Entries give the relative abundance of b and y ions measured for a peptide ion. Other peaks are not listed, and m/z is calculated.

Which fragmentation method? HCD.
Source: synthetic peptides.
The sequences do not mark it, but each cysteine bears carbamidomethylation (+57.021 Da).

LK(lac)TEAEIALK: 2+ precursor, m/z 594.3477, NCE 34
(147.113 254) (y1); (260.197 147) (y2); (314.207 309) (b2)
(331.234 252) (y3); (415.255 94) (b3); (444.318 152) (y4)
(537.806 80) (y9(2+)); (573.361 45) (y5); (644.398 137) (y6)
(744.377 69) (b6); (773.440 339) (y7); (857.461 40) (b7)
(874.488 999) (y8); (1074.604 143) (y9)

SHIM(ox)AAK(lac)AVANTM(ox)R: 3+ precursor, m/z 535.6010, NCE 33
(175.119 74) (y1); (225.098 171) (b2); (243.112 21) (b4(2+))
(278.631 11) (b5(2+)); (304.645 18) (y5(2+)); (314.150 12) (b6(2+))
(322.154 32) (y2); (338.182 230) (b3); (354.179 22) (y6(2+))
(414.208 323) (b7(2+)); (423.202 129) (y3); (449.726 108) (b8(2+))
(485.218 235) (b4); (489.755 13) (y8(2+)); (537.245 506) (y4)
(556.255 322) (b5); (608.282 999) (y5); (627.292 614) (b6)
(707.350 410) (y6); (778.388 353) (y7); (827.408 479) (b7)
(898.445 554) (b8); (978.504 61) (y8); (997.514 21) (b9)

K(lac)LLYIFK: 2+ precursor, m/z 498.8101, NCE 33
(147.113 403) (y1); (294.181 999) (y2); (314.207 376) (b2)
(407.265 341) (y3); (427.292 451) (b3); (570.329 334) (y4)
(590.355 153) (b4); (683.413 838) (y5); (703.439 28) (b5)
(796.497 332) (y6)

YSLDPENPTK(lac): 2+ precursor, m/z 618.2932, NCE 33
(251.103 259) (b2); (379.190 194) (y6(2+)); (436.703 15) (y7(2+))
(479.214 59) (b4); (660.320 45) (y5); (705.309 34) (b6)
(757.373 999) (y6); (872.400 246) (y7); (985.484 184) (y8)
(1072.516 215) (y9)